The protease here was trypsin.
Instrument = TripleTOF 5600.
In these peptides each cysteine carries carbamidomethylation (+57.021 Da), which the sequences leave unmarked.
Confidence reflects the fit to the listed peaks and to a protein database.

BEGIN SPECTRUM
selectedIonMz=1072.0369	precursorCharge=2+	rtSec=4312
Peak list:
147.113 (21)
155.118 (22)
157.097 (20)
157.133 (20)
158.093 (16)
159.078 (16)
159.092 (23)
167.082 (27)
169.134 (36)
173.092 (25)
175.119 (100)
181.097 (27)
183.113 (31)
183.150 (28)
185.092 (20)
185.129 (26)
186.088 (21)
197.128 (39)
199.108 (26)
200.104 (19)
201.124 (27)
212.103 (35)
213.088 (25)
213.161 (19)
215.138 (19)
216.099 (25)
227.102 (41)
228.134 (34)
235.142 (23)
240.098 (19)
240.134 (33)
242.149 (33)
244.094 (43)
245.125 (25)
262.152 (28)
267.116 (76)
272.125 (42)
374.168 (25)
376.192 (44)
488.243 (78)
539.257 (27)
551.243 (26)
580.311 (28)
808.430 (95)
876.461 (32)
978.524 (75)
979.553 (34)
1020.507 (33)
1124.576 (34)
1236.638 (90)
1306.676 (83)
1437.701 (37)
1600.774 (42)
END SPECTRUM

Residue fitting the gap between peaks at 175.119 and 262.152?
Gap of 87.033 observed, consistent with residue mass 87.032 for serine (S).

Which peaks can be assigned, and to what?
158.093 = y1-NH3 | 175.119 = y1 | 228.134 = int GIG | 245.125 = y2-NH3 | 262.152 = y2 | 272.125 = b3 | 376.192 = y4 | 539.257 = y5 | 808.430 = y8 | 978.524 = y10 | 1306.676 = y13 | 1437.701 = y14 | 1600.774 = y15

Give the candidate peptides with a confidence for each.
{"AAELGTYMAEQGIGLVYGGSR": "very likely"}